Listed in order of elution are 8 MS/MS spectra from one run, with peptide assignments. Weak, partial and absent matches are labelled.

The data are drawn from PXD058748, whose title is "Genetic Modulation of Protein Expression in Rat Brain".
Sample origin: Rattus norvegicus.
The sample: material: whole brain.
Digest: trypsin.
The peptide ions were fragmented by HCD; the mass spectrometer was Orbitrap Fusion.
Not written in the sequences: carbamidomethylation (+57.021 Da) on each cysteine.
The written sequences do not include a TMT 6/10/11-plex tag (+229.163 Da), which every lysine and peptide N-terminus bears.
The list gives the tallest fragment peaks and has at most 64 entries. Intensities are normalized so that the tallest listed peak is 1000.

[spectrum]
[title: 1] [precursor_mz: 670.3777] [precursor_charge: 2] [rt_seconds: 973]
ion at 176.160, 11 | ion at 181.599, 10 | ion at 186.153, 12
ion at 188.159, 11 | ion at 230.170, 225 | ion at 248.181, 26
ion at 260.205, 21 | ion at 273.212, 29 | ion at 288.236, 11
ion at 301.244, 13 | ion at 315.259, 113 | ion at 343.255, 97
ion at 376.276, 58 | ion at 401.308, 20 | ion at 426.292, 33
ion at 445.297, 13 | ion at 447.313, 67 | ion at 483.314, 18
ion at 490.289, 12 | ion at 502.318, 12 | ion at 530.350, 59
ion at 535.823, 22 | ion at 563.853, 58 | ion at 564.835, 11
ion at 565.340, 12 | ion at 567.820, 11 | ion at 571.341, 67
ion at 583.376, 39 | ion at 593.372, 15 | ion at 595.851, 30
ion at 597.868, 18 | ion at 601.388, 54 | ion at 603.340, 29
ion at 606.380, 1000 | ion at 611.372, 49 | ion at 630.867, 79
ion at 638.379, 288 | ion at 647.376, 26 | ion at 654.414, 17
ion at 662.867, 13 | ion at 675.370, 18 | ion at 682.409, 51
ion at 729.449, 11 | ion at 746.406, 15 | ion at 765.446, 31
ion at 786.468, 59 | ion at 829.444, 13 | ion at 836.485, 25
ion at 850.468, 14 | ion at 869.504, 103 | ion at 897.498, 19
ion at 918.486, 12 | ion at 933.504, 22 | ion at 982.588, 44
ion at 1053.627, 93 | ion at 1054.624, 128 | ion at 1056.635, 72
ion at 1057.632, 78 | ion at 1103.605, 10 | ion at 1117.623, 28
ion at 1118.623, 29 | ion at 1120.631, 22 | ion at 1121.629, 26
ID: LM[+15.9949]GQAM[+15.9949]AK
Confidence: 90%
Competing matches: none
Theoretical neutral mass: 1338.7405 Da
Mass error: +0.2 ppm
Backbone bonds with an ion: 6 of 7
Marked peaks: tag ion at 230.170; a1 at 315.259; b1 at 343.255; y1 at 376.276; b2-CH4SO at 426.292; y2 at 447.313; b3-CH4SO at 483.314; b2 at 490.289; y3-CH4SO at 530.350; y4-CH4SO at 601.388; b4-CH4SO at 611.372; parent-CH4SO 2+ at 638.379; y4-H2O at 647.376; b4 at 675.370; b5-CH4SO at 682.409; y5-CH4SO at 729.449; b5 at 746.406; y6-CH4SO at 786.468; b6-CH4SO at 829.444; y6 at 850.468; y7-CH4SO at 933.504

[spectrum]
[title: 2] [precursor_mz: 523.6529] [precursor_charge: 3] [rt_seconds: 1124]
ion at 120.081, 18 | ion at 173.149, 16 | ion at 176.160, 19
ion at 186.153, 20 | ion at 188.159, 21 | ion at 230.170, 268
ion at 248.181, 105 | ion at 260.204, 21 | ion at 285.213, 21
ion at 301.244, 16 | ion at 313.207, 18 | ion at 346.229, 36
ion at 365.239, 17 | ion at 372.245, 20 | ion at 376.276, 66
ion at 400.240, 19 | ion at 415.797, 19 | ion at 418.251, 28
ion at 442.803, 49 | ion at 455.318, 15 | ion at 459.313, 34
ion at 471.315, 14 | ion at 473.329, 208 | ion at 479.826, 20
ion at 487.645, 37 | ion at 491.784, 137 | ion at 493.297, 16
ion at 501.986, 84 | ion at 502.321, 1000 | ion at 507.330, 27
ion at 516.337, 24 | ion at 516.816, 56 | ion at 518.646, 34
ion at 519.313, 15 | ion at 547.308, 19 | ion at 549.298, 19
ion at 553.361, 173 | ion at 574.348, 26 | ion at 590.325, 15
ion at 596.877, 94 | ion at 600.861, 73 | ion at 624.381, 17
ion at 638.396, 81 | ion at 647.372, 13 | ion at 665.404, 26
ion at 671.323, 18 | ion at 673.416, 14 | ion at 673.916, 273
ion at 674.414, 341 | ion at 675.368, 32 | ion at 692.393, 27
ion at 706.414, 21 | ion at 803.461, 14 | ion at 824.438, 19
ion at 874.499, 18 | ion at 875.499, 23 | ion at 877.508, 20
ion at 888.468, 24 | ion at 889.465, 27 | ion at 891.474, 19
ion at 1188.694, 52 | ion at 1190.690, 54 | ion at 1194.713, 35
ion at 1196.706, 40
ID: M[+15.9949]SFQKPK
Confidence: 90%
Competing matches: none
Theoretical neutral mass: 1567.9365 Da
Mass error: +0.3 ppm
Backbone bonds with an ion: 6 of 6
Organism: Rattus norvegicus
Marked peaks: immonium F at 120.081; tag ion at 230.170; y1 at 376.276; b2-CH4SO at 400.240; y3 2+ at 415.797; y2-H2O at 455.318; y4-NH3 2+ at 471.315; y2 at 473.329; y4 2+ at 479.826; parent-CH4SO 3+ at 502.321; b3-CH4SO at 547.308; y5 2+ at 553.361; y6 2+ at 596.877; b4-CH4SO at 675.368

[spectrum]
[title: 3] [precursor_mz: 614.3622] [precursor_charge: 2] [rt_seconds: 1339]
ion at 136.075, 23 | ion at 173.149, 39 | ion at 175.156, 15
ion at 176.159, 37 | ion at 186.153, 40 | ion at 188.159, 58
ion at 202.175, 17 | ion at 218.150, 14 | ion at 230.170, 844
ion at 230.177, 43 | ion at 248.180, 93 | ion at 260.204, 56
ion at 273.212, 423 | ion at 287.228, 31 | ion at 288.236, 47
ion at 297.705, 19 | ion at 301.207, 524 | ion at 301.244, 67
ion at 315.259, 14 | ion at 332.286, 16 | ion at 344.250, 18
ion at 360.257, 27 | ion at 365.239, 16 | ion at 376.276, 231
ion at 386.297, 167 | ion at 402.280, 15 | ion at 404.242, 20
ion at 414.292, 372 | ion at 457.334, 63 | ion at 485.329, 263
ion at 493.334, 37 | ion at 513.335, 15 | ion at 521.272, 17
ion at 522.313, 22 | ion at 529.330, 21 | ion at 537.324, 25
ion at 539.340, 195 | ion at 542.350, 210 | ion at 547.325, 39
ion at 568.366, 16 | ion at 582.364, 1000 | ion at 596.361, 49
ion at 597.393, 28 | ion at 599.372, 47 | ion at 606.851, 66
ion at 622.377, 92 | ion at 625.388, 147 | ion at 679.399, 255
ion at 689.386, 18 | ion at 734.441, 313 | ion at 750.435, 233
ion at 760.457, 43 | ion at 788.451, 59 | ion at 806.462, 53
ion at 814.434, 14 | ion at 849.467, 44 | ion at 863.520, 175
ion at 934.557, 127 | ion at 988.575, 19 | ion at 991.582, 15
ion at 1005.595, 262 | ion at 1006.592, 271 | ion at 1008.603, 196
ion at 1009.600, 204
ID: ALAM[+15.9949]GYK
Confidence: 40%
Competing matches: ALAGM[+15.9949]YK (confidence 40%); other (confidence 20%)
Marked peaks (top candidate): immonium Y at 136.075; tag ion at 230.170; a1 at 273.212; b1 at 301.207; y1 at 376.276; a2 at 386.297; b2 at 414.292; a3 at 457.334; b3 at 485.329; y2-NH3 at 522.313; y2 at 539.340; b4-CH4SO at 568.366; parent-CH4SO 2+ at 582.364; y3 at 596.361; b5-CH4SO at 625.388; y4-CH4SO at 679.399; b5 at 689.386; y5-CH4SO at 750.435; b6-CH4SO at 788.451; y5 at 814.434; y6-CH4SO at 863.520

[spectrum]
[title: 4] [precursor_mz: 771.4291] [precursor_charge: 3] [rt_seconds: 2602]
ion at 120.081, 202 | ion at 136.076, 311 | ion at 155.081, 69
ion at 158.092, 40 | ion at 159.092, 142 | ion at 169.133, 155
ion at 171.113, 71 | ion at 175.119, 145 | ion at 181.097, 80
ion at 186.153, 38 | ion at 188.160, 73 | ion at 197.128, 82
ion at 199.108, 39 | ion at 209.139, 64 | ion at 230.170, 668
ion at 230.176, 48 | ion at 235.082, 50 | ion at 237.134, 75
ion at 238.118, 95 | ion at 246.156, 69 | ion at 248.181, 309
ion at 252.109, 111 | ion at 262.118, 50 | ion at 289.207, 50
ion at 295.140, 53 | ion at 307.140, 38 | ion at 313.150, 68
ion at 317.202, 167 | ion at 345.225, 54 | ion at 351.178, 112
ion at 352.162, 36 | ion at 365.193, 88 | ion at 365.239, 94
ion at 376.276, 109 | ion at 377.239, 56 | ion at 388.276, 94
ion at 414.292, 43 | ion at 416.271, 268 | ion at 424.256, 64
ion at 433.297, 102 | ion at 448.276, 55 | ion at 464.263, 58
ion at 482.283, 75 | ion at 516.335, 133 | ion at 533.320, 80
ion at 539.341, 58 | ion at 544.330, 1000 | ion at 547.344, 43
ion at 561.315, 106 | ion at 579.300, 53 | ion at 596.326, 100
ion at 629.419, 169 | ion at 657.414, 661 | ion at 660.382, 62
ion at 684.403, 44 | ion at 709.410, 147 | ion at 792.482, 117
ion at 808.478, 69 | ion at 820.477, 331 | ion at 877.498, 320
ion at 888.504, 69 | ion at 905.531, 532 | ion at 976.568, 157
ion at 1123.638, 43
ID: SVQLYGPTNFAPVINHVAR
Confidence: 99%
Competing matches: none
Theoretical neutral mass: 2311.2640 Da
Mass error: +0.6 ppm
Backbone bonds with an ion: 16 of 18
Organism: Rattus norvegicus
Marked peaks: immonium F at 120.081; immonium Y at 136.076; internal-GP at 155.081; y1-NH3 at 158.092; internal-PV-CO at 169.133; internal-VA at 171.113; y1 at 175.119; internal-PT-H2O at 181.097; internal-PV at 197.128; internal-PT at 199.108; internal-HV-CO at 209.139; tag ion at 230.170; internal-HV at 237.134; y2 at 246.156; internal-NH at 252.109; internal-NF at 262.118; a1 at 289.207; internal-PTN-H2O at 295.140; internal-PTN at 313.150; b1 at 317.202; y3 at 345.225; internal-NHV at 351.178; internal-INH at 365.193; a2 at 388.276; b2 at 416.271; internal-PVIN at 424.256; internal-VINH at 464.263; y4 at 482.283; a3 at 516.335; b3 at 544.330; internal-PVINH at 561.315; y5-NH3 at 579.300; y5 at 596.326; a4 at 629.419; b4 at 657.414; internal-PVINHV at 660.382; y6 at 709.410; a5 at 792.482; y7 at 808.478; b5 at 820.477; b6 at 877.498; y8-NH3 at 888.504; y8 at 905.531; y9 at 976.568; y10 at 1123.638

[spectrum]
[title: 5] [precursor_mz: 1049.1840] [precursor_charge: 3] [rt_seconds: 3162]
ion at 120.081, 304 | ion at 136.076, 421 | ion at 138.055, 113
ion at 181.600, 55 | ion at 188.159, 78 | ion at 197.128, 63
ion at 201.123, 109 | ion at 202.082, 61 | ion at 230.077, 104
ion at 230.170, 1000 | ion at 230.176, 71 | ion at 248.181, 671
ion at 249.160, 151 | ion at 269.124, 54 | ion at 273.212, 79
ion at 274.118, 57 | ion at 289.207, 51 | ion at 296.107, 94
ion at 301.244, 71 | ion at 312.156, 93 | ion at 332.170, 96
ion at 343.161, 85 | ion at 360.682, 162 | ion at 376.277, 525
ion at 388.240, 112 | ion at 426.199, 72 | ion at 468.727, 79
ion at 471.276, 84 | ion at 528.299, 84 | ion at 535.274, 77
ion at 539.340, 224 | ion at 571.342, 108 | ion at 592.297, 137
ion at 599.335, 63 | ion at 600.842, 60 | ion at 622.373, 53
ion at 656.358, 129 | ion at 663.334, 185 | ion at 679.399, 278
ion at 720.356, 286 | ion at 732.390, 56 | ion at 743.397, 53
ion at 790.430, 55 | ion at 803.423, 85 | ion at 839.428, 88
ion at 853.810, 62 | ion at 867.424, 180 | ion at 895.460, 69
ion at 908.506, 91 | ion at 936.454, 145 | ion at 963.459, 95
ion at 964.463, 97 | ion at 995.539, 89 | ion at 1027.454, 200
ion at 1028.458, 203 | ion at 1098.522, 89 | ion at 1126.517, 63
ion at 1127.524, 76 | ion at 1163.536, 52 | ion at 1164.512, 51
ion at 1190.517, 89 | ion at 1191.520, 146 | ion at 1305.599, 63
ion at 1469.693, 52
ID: SAM[+15.9949]GAGFCYINDLTVIQSTQGM[+15.9949]YK
Confidence: 90%
Competing matches: none
Theoretical neutral mass: 3144.5336 Da
Mass error: -1.1 ppm
Backbone bonds with an ion: 11 of 23
Organism: Rattus norvegicus
Marked peaks: immonium F at 120.081; immonium Y at 136.076; tag ion at 230.170; a1 at 289.207; internal-IND at 343.161; y1 at 376.277; b2 at 388.240; b3-CH4SO at 471.276; b4-CH4SO at 528.299; b3 at 535.274; y2 at 539.340; b4 at 592.297; b5-CH4SO at 599.335; y3-CH4SO at 622.373; b6-CH4SO at 656.358; b5 at 663.334; y4-CH4SO at 679.399; b6 at 720.356; y4 at 743.397; b7-CH4SO at 803.423; a7 at 839.428; b7 at 867.424; y6-CH4SO at 908.506; b8-CH4SO at 963.459; b8-CH4SO iso1 at 964.463; y7-CH4SO at 995.539; b8 at 1027.454; b8 iso1 at 1028.458; b9-CH4SO at 1126.517; b9-CH4SO iso1 at 1127.524; b9 at 1190.517

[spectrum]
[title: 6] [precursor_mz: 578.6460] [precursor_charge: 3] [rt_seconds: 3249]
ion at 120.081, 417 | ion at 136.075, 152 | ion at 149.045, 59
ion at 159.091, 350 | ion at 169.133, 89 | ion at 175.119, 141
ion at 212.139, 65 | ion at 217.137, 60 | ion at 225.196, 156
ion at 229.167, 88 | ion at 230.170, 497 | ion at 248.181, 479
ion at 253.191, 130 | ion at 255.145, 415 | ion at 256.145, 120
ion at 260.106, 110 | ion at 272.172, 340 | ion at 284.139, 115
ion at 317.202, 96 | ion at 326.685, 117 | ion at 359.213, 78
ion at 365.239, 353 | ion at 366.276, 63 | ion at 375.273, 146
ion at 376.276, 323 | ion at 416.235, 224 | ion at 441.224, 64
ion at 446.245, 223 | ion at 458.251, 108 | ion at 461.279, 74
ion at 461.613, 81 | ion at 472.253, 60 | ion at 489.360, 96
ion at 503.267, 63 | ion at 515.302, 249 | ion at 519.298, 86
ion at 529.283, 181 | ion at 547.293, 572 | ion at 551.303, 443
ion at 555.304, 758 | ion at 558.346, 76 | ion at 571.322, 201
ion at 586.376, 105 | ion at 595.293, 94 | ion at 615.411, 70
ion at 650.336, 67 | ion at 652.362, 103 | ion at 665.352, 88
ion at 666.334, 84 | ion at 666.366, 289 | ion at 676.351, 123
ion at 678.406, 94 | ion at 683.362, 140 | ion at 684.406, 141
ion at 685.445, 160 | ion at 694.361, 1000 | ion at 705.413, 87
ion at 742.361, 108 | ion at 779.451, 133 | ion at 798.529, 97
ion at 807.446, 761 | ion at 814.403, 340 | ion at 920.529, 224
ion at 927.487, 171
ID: SETFLLMQPWPR
Confidence: 99%
Competing matches: none
Theoretical neutral mass: 1732.9174 Da
Mass error: -0.7 ppm
Backbone bonds with an ion: 11 of 11
Marked peaks: immonium F at 120.081; immonium W at 159.091; y1 at 175.119; tag ion at 230.170; y2-NH3 at 255.145; internal-PW-CO at 256.145; internal-MQ at 260.106; y2 at 272.172; internal-PW at 284.139; b1 at 317.202; y3-NH3 at 441.224; b2 at 446.245; y3 at 458.251; a3 at 519.298; b3-H2O at 529.283; b3 at 547.293; y4 at 555.304; y5-NH3 at 666.334; a4 at 666.366; b4-H2O at 676.351; y5 at 683.362; b4 at 694.361; a5 at 779.451; b5 at 807.446; y6 at 814.403; b6 at 920.529; y7 at 927.487

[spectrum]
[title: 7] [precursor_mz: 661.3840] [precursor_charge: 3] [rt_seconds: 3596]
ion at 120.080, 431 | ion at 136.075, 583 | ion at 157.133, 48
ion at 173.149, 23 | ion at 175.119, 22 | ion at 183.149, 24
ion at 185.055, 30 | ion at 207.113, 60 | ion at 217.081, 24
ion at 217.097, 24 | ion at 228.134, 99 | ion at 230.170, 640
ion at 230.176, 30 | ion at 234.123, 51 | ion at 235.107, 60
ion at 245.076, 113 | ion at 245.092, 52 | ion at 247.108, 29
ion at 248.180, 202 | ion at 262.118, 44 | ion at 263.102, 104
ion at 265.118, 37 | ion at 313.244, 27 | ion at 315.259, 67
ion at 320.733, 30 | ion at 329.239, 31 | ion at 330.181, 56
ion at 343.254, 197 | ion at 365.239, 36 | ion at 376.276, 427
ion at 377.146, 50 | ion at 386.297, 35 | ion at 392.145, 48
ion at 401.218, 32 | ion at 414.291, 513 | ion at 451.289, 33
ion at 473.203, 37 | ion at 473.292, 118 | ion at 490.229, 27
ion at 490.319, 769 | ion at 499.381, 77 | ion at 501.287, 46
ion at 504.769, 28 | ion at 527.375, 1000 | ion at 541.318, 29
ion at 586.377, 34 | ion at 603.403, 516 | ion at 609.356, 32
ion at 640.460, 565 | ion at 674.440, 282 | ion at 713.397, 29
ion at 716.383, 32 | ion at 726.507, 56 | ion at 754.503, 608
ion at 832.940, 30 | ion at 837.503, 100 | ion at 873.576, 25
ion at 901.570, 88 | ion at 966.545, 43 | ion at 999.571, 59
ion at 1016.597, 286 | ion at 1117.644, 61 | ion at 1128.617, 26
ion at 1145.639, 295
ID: IAILNFDEYALNK
Confidence: 99%
Competing matches: none
Theoretical neutral mass: 1981.1290 Da
Mass error: +0.6 ppm
Backbone bonds with an ion: 12 of 12
Marked peaks: immonium F at 120.080; immonium Y at 136.075; internal-YA-CO at 207.113; internal-DE-CO at 217.081; internal-LN at 228.134; tag ion at 230.170; internal-NF-CO at 234.123; internal-YA at 235.107; internal-DE at 245.076; internal-NF at 262.118; internal-FD at 263.102; a1 at 315.259; b1 at 343.254; y1 at 376.276; internal-NFD at 377.146; a2 at 386.297; internal-FDE at 392.145; b2 at 414.291; y2-NH3 at 473.292; internal-LNFD at 490.229; y2 at 490.319; a3 at 499.381; b3 at 527.375; y3-NH3 at 586.377; y3 at 603.403; b4 at 640.460; y4 at 674.440; a5 at 726.507; b5 at 754.503; y5 at 837.503; a6 at 873.576; b6 at 901.570; y6 at 966.545; b7-NH3 at 999.571; b7 at 1016.597; a8 at 1117.644; b8-NH3 at 1128.617; b8 at 1145.639

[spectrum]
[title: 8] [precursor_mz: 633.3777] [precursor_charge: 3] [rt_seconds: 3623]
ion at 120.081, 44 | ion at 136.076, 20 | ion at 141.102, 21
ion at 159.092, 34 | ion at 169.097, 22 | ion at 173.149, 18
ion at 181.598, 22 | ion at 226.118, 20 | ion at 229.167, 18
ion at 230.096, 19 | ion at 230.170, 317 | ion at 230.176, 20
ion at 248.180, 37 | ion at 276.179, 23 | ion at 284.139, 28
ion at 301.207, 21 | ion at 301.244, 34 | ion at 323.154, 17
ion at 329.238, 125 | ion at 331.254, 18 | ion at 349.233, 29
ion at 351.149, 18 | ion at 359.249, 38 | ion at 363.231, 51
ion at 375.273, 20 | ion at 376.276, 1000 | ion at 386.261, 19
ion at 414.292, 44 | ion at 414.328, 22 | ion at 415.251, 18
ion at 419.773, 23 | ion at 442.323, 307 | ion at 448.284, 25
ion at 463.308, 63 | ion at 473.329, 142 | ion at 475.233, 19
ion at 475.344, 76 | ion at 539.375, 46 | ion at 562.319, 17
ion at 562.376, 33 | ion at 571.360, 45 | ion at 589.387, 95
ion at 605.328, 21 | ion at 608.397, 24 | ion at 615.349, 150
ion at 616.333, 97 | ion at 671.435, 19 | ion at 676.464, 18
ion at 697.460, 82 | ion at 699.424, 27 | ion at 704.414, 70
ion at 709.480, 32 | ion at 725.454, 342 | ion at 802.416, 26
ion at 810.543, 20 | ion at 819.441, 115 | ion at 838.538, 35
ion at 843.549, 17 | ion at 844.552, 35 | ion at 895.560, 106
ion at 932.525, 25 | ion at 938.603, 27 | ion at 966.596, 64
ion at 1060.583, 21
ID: VLPWLGAIDDNVK
Confidence: 99%
Competing matches: none
Theoretical neutral mass: 1897.1079 Da
Mass error: +1.8 ppm
Backbone bonds with an ion: 12 of 12
Organism: Rattus norvegicus
Marked peaks: immonium W at 159.092; tag ion at 230.170; internal-PW at 284.139; a1 at 301.244; b1 at 329.238; y1-NH3 at 359.249; y1 at 376.276; a2 at 414.328; b2 at 442.323; y2 at 475.344; b3 at 539.375; y3 at 589.387; a4 at 697.460; y4 at 704.414; b4 at 725.454; y5-NH3 at 802.416; a5 at 810.543; y5 at 819.441; b5 at 838.538; b6 at 895.560; y6 at 932.525; a7 at 938.603; b7 at 966.596; y8 at 1060.583